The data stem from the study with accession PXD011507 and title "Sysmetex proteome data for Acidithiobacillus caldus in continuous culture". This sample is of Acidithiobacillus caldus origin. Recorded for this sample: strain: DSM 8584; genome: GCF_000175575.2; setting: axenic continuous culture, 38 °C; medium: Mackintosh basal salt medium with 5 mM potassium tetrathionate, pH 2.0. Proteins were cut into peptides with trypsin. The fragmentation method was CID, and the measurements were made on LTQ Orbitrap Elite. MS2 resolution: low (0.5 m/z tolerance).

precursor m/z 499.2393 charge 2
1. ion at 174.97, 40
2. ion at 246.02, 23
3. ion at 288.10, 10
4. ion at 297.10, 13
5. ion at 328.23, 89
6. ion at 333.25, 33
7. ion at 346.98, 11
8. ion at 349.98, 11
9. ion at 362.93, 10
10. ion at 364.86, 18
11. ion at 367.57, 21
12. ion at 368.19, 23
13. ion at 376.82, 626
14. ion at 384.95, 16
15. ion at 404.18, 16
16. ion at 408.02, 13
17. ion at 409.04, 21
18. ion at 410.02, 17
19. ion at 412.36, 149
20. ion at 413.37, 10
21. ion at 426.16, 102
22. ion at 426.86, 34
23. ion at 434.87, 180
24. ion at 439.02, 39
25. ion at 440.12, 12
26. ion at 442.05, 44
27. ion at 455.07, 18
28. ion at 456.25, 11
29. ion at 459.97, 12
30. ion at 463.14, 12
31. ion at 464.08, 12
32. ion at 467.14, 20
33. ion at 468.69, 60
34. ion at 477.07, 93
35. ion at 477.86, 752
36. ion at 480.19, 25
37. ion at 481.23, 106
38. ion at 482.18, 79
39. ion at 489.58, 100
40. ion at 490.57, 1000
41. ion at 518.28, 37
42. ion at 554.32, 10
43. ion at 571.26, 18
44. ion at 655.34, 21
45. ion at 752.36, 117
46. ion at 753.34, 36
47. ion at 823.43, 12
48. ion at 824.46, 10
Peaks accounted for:
* 518.28 = y4
* 655.34 = y5 +H
* 328.23 = y5(2+)
* 752.36 = y6 +P
* 376.82 = y6(2+)
* 246.02 = b2 +(carb)-MA
* 480.19 = b4 +PH
* 412.36 = y7(2+) or b7(2+)
* 490.57 = precursor-H2O(2+)
* 753.34 = y6+i
What it could be:
* (carb)-MAPHNTQR - 0.80
* none of these - 0.20
Observed mass: 996.464 Da